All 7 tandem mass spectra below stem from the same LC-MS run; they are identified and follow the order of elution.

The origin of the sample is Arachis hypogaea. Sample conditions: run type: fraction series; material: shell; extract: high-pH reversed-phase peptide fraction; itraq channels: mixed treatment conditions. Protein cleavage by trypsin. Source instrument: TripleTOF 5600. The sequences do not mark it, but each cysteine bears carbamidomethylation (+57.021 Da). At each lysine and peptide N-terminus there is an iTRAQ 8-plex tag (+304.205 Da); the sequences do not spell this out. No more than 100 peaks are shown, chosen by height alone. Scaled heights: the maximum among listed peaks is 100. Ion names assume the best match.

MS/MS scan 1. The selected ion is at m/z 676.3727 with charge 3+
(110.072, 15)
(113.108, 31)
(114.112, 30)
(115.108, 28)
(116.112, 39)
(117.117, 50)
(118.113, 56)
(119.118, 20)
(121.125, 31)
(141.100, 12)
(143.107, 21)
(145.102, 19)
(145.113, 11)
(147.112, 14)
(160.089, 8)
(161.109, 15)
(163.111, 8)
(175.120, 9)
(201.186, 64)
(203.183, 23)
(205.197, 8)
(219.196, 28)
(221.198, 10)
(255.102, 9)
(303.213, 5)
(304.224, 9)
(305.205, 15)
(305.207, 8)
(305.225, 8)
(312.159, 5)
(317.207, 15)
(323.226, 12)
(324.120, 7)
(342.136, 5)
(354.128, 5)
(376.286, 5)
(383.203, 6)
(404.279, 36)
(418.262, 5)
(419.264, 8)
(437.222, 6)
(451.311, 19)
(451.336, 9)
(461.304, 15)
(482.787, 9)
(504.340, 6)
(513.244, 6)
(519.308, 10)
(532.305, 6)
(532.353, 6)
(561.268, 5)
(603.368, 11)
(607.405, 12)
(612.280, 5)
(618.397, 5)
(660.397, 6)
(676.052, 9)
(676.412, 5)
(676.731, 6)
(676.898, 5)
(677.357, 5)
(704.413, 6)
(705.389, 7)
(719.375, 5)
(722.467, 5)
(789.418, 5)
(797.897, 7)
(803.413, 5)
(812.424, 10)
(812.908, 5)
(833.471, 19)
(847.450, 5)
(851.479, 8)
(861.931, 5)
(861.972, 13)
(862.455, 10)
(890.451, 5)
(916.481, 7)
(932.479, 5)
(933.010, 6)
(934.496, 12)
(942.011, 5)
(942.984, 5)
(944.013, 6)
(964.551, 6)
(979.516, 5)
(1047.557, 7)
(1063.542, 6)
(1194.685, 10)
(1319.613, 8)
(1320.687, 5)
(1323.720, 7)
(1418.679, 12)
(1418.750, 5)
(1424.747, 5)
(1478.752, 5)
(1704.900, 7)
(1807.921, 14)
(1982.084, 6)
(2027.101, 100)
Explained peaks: 451.311 y1 +K | 607.405 y2 +R | 851.479 y4 +ED | 964.551 y5 +L | 482.787 y5++ | 1194.685 y7 +TE | 1323.720 y8 +E | 1424.747 y9 +T | 812.424 y12++ +GAA | 404.279 b1 +V | 461.304 b2 +G | 603.368 b4 +AA | 704.413 b5 +T | 833.471 b6 +E | 934.496 b7 +T | 1063.542 b8 +E | 1478.752 y10-NH3 | 803.413 y12-H2O++ | 376.286 a1 | 504.340 a3 | 2027.101 precursor | 113.108 reporter ion | 114.112 reporter ion | 115.108 reporter ion | 116.112 reporter ion | 117.117 reporter ion | 118.113 reporter ion | 119.118 reporter ion
Ranked matches:
  VGAATETELEDRK	firm
Molecular formula: C72[13C]14H147N23[15N]2O30
Calculated monoisotopic mass: 2026.1156 Da
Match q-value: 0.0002
Order not shown by the fragments: E10-D11

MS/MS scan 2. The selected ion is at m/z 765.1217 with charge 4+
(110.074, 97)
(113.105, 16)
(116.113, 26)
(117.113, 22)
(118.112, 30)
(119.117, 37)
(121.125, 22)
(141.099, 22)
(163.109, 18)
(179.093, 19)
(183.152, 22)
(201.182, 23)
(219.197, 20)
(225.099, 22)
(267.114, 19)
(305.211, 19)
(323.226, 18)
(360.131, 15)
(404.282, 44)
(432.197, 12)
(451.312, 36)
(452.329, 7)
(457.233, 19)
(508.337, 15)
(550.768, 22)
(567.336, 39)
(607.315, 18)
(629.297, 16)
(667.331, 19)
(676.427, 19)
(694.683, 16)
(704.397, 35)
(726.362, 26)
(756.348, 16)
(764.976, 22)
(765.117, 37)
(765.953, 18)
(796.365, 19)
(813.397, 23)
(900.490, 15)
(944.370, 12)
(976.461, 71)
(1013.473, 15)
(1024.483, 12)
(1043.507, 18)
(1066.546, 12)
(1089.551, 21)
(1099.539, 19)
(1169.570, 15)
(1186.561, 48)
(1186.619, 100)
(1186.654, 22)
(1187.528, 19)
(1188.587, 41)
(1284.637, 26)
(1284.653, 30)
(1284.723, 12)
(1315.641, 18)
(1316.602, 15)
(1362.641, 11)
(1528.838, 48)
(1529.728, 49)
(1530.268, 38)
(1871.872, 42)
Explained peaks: 629.297 y5 | 726.362 y6 +P | 813.397 y7 +S | 976.461 y8 +Y | 1089.551 y9 +I | 1186.561 y10 +P | 1315.641 y11 +E | 756.348 y20+++ | 404.282 b1 +V | 567.336 b2 +Y | 704.397 b3 +H | 1043.507 b6 +SHD | 550.768 b7++ +G | 607.315 b8++ +L | 1284.653 b9 +A | 1871.872 b14 | 694.683 b16+++ +PI | 796.365 y7-NH3 | 1169.570 y10-NH3 | 225.099 internal HS | 110.074 H immonium | 305.211 whole tag | 113.105 reporter ion | 116.113 reporter ion | 117.113 reporter ion | 118.112 reporter ion | 119.117 reporter ion
Ranked matches:
  VYHSHDGLAPHSHEPIYSPGYFSR	firm
Molecular formula: C133[13C]7H197N38[15N]O39
Calculated monoisotopic mass: 3056.4836 Da
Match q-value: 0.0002
Order not shown by the fragments: H5-D6, P10-H13, G20-R24

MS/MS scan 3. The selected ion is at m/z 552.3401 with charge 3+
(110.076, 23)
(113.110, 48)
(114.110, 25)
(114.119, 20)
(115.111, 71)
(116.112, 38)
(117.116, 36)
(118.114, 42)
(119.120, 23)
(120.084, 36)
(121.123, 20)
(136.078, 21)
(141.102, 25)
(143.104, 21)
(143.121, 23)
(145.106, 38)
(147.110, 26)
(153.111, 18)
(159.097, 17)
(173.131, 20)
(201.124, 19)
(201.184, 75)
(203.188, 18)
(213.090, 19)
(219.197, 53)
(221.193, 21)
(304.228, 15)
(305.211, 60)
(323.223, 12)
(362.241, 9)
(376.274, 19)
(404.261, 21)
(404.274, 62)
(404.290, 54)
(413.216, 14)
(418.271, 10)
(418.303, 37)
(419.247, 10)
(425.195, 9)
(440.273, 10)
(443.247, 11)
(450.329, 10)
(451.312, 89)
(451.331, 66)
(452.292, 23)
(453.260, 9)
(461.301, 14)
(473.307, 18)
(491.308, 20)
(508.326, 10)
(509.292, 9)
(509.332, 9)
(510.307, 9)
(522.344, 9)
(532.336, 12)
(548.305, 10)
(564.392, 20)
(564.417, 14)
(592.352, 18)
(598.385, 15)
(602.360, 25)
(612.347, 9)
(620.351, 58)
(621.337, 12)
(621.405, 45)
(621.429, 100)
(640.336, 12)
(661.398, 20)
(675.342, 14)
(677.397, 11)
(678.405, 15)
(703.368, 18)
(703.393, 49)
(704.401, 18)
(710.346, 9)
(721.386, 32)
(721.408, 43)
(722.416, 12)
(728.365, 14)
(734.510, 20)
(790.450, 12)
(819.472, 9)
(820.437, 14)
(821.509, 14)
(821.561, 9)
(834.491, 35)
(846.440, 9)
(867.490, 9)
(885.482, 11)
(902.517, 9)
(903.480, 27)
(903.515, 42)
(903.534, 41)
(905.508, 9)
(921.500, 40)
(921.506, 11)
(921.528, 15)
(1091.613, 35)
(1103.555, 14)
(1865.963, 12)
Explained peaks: 451.312 y1 +K | 564.392 y2 +L | 621.429 y3 +G | 734.510 y4 +L | 404.274 b1 +V | 491.308 b2 +S | 620.351 b3 +E | 721.408 b4 +T | 834.491 b5 +L | 921.528 b6 +S | 1091.613 b8 +LG | 473.307 b2-H2O | 703.393 b4-H2O | 903.515 b6-H2O | 592.352 a3 | 305.211 whole tag | 113.110 reporter ion | 114.110 reporter ion | 114.119 reporter ion | 115.111 reporter ion | 116.112 reporter ion | 117.116 reporter ion | 118.114 reporter ion | 119.120 reporter ion | 704.401 b4-H2O isotope | 722.416 b4 isotope
Ranked matches:
  VSETLSLGLK	firm
Molecular formula: C60[13C]14H131N17[15N]2O22
Calculated monoisotopic mass: 1654.0126 Da
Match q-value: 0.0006
Order not shown by the fragments: none

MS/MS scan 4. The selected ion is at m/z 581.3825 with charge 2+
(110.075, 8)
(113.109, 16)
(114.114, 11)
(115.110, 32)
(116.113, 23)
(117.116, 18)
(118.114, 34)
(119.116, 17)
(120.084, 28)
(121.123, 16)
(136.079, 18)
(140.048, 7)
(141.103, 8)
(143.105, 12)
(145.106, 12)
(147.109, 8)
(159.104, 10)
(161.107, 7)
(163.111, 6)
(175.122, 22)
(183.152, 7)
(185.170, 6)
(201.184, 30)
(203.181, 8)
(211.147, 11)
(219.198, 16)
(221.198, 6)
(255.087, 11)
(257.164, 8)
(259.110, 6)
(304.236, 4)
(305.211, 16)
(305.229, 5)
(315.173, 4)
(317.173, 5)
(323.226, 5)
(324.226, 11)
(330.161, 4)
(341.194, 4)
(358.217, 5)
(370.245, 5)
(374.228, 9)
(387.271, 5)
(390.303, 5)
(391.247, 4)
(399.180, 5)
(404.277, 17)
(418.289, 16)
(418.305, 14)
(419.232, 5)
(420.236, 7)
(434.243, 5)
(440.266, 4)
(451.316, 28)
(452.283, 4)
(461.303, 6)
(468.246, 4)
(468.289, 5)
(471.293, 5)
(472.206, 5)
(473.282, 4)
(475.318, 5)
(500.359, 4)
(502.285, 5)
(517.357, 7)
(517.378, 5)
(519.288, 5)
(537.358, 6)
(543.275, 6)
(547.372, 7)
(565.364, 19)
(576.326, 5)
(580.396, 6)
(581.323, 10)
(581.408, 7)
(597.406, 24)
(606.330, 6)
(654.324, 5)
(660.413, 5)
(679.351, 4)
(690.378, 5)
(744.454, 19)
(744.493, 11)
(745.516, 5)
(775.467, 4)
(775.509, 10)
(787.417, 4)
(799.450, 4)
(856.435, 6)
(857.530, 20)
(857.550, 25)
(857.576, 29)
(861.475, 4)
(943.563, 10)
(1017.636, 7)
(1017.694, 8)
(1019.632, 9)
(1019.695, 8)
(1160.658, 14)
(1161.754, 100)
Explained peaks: 175.122 y1 +R | 387.271 y3 +IV | 500.359 y4 +I | 597.406 y5 +P | 744.493 y6 +F | 418.289 b1 +L | 565.364 b2 +F | 775.509 b4 +PI | 257.164 y2-NH3 | 370.245 y3-NH3 | 390.303 a1 | 305.211 whole tag | 113.109 reporter ion | 114.114 reporter ion | 115.110 reporter ion | 116.113 reporter ion | 117.116 reporter ion | 118.114 reporter ion | 119.116 reporter ion
Ranked matches:
  LFPIIVR	good
Molecular formula: C50[13C]7H96N13[15N]O11
Calculated monoisotopic mass: 1160.7588 Da
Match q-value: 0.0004
Order not shown by the fragments: I5-V6

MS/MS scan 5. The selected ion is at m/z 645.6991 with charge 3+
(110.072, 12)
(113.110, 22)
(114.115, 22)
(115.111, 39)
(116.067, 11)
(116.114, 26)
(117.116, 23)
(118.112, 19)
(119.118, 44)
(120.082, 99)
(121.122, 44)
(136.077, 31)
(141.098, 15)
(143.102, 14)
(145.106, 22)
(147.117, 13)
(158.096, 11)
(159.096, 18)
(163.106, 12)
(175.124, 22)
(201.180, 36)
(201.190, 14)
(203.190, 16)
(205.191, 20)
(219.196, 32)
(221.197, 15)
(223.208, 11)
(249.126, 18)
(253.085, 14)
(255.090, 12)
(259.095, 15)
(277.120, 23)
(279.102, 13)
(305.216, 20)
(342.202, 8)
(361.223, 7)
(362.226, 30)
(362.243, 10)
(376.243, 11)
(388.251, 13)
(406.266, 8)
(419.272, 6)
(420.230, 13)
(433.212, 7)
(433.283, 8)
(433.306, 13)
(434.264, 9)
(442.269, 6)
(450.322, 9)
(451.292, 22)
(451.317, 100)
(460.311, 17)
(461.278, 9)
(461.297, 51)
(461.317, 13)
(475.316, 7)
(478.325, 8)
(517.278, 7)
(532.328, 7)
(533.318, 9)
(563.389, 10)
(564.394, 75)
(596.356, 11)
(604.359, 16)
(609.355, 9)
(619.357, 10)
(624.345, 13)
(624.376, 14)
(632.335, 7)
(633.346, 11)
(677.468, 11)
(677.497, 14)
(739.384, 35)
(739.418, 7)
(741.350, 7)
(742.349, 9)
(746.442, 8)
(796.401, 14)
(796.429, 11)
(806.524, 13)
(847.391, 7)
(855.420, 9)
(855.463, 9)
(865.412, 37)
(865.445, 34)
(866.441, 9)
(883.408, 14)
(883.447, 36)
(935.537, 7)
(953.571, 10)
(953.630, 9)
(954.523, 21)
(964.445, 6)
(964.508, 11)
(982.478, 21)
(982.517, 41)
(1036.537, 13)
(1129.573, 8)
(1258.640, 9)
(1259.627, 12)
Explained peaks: 451.317 y1 +K | 564.394 y2 +L | 677.497 y3 +I | 806.524 y4 +E | 362.226 b1 +G | 461.297 b2 +V | 624.376 b3 +Y | 739.384 b4 +D | 796.401 b5 +G | 883.447 b6 +S | 982.517 b7 +V | 1129.573 b8 +F | 1258.640 b9 +E | 865.445 b6-H2O | 964.508 b7-H2O | 433.306 a2 | 136.077 Y immonium | 113.110 reporter ion | 114.115 reporter ion | 115.111 reporter ion | 116.114 reporter ion | 117.116 reporter ion | 118.112 reporter ion | 119.118 reporter ion | 121.122 reporter ion | 866.441 b6-H2O isotope
Ranked matches:
  GVYDGSVFEILK	firm
Molecular formula: C76[13C]14H143N19[15N]2O25
Calculated monoisotopic mass: 1934.0974 Da
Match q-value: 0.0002
Order not shown by the fragments: none

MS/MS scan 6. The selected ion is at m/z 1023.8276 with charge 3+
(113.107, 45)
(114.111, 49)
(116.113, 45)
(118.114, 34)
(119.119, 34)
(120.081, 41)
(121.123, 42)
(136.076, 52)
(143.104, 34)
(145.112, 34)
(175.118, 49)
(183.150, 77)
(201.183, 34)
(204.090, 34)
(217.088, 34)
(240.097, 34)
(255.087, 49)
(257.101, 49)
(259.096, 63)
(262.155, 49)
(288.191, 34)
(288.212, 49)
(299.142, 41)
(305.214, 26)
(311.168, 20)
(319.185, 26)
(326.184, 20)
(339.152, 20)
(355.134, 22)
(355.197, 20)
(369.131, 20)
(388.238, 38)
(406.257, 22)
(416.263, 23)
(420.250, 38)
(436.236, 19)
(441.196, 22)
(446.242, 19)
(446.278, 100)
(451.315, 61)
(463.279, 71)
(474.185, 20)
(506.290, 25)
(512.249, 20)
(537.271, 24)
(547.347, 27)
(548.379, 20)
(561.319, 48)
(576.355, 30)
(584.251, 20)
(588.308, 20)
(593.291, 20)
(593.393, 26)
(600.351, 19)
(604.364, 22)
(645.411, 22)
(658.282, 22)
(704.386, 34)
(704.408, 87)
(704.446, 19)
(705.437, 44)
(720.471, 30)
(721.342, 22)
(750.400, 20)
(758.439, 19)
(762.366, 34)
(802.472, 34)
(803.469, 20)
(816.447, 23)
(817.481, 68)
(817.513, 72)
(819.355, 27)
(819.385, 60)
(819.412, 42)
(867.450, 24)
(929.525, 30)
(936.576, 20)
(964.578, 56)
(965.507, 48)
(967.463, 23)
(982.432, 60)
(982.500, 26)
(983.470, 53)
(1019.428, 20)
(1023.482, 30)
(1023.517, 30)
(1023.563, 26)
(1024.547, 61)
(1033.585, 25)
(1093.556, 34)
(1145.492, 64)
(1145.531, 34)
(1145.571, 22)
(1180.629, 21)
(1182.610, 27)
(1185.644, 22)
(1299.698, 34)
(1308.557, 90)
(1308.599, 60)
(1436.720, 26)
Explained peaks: 175.118 y1 +R | 262.155 y2 +S | 446.278 y4 +AI | 762.366 y7 +SND | 819.385 y8 +G | 1145.531 y10 +YY | 1308.599 y11 +Y | 406.257 b1 +T | 463.279 b2 +G | 576.355 b3 +L | 817.513 b5 +QL | 964.578 b6 +F | 1180.629 b8 +SE | 1033.585 b7-H2O | 548.379 a3 | 936.576 a6 | 537.271 internal PIYY | 136.076 Y immonium | 305.214 whole tag | 113.107 reporter ion | 114.111 reporter ion | 116.113 reporter ion | 118.114 reporter ion | 119.119 reporter ion | 121.123 reporter ion
Ranked matches:
  TGLQLFSEQQDPIYYYGSNDAISR	firm
Molecular formula: C130[13C]7H205N34[15N]O45
Calculated monoisotopic mass: 3068.5034 Da
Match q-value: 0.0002
Order not shown by the fragments: Q4-L5, S7-E8, Q9-I13, S18-D20, A21-I22

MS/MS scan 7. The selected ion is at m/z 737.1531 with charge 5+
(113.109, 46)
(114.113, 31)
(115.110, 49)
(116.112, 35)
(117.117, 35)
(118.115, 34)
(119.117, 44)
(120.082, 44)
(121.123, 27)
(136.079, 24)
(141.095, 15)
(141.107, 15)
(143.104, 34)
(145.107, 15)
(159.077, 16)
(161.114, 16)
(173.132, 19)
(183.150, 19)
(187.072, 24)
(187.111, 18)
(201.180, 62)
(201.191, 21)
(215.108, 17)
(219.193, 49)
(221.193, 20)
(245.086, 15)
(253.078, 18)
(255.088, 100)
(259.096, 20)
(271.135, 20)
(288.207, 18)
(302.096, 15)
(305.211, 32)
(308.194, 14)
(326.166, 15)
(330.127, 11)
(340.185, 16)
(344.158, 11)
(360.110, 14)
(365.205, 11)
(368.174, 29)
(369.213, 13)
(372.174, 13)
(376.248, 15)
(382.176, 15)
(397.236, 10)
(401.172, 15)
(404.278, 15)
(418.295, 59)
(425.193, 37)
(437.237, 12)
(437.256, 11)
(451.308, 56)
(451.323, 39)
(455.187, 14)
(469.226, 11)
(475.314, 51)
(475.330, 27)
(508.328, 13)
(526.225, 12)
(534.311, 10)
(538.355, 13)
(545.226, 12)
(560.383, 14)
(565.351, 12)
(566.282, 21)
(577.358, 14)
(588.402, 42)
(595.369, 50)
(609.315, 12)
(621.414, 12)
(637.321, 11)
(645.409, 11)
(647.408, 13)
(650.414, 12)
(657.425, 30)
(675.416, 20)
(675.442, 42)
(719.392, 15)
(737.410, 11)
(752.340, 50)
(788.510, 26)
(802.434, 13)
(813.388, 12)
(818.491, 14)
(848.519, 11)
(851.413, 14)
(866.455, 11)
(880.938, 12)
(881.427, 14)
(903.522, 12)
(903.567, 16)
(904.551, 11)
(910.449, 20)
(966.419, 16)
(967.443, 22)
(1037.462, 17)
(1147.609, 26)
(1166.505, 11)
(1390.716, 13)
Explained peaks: 451.323 y1 +K | 538.355 y2 +S | 595.369 y3 +G | 880.938 y14++ | 418.295 b1 +L | 475.314 b2 +G | 588.402 b3 +L | 675.442 b4 +S | 788.510 b5 +I | 1147.609 b8 +DED | 1390.716 b11 +AGD | 577.358 y3-H2O | 657.425 b4-H2O | 302.096 internal DAD | 308.194 internal PPL | 330.127 internal DVD | 340.185 internal PLE | 372.174 internal LEE | 437.237 internal PPLE | 469.226 internal PLEE | 566.282 internal PPLEE | 637.321 internal PPLEEA | 305.211 whole tag | 113.109 reporter ion | 114.113 reporter ion | 115.110 reporter ion | 116.112 reporter ion | 117.117 reporter ion | 118.115 reporter ion | 119.117 reporter ion
Ranked matches:
  LGLSIDEDAGDVDADMPPLEEADVDAEGSK	good
Molecular formula: C141[13C]14H249N37[15N]2O61S
Calculated monoisotopic mass: 3680.7712 Da
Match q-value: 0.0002
Order not shown by the fragments: D6-D8, A9-D11, V12-M16, P17-E27